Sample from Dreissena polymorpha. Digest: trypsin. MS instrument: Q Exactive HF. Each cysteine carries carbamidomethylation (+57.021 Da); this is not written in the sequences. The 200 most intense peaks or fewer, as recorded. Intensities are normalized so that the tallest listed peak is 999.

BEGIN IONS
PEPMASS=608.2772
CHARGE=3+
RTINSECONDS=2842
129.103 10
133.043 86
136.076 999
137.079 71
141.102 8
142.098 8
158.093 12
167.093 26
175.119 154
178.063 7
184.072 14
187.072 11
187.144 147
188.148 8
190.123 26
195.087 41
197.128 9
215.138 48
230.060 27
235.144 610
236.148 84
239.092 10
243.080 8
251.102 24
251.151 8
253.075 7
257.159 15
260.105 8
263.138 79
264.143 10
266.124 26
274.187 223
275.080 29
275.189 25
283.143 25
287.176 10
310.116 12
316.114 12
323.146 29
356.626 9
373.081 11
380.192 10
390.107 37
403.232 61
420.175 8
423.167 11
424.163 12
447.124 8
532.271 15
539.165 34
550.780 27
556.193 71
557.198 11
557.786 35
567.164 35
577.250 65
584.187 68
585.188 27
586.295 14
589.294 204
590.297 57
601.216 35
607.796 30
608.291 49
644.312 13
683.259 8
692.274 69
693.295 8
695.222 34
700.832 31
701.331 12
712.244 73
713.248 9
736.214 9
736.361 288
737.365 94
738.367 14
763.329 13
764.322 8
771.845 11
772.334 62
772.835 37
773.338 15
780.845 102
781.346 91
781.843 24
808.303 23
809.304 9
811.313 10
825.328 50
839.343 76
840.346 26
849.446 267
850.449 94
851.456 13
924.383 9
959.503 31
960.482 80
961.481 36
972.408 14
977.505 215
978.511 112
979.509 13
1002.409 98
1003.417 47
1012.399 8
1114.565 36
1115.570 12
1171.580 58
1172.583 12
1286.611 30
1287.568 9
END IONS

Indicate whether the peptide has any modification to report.
No, there is none to report.

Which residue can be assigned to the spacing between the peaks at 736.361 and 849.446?
The distance between the peaks is 113.085, which fits the residue mass of leucine or isoleucine (L/I), 113.084.

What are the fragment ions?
[(175.119, "y(1)"), (274.187, "y(2)"), (403.232, "y(3)"), (532.271, "y(4)"), (589.294, "y(5)"), (736.361, "y(6)"), (849.446, "y(7)"), (977.505, "y(8)"), (1114.565, "y(9)"), (557.786, "y(9)++"), (1171.580, "y(10)"), (586.295, "y(10)++"), (1286.611, "y(11)"), (700.832, "y(12)++"), (780.845, "y(13)++"), (263.138, "b(2)"), (423.167, "b(3)"), (158.093, "y(1)-NH3"), (257.159, "y(2)-NH3"), (959.503, "y(8)-H2O"), (960.482, "y(8)-NH3"), (771.845, "y(13)-H2O++"), (772.334, "y(13)-NH3++"), (235.144, "a(2)"), (167.093, "int. GH-CO"), (187.072, "int. GE"), (195.087, "int. GH"), (260.105, "int. VC"), (266.124, "int. HQ"), (275.080, "int. CN"), (310.116, "int. DGH"), (316.114, "int. GEE"), (323.146, "int. GHQ"), (390.107, "int. CND"), (133.043, "imm C(cam)"), (136.076, "imm Y"), (137.079, "imm Y isotope"), (236.148, "a(2) isotope"), (264.143, "b(2) isotope"), (275.189, "y(2) isotope"), (590.297, "y(5) isotope"), (701.331, "y(12)++ isotope"), (737.365, "y(6) isotope"), (738.367, "y(6) 2nd isotope"), (772.835, "y(13)-NH3++ isotope"), (773.338, "y(13)-NH3++ 2nd isotope"), (781.346, "y(13)++ isotope"), (781.843, "y(13)++ 2nd isotope"), (850.449, "y(7) isotope"), (851.456, "y(7) 2nd isotope"), (961.481, "y(8)-NH3 isotope"), (978.511, "y(8) isotope"), (979.509, "y(8) 2nd isotope"), (1115.570, "y(9) isotope"), (1172.583, "y(10) isotope")]

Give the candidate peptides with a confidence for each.
YVCNDGHQLFGEEVR
Confidence: confident, 99%

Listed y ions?
y1, y2, y3, y4, y5, y6, y7, y8, y9, y10, y11, y12 and y13.

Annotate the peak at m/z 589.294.
m/z 589.294: y(5), the last 5 residues (GEEVR), charge 1+.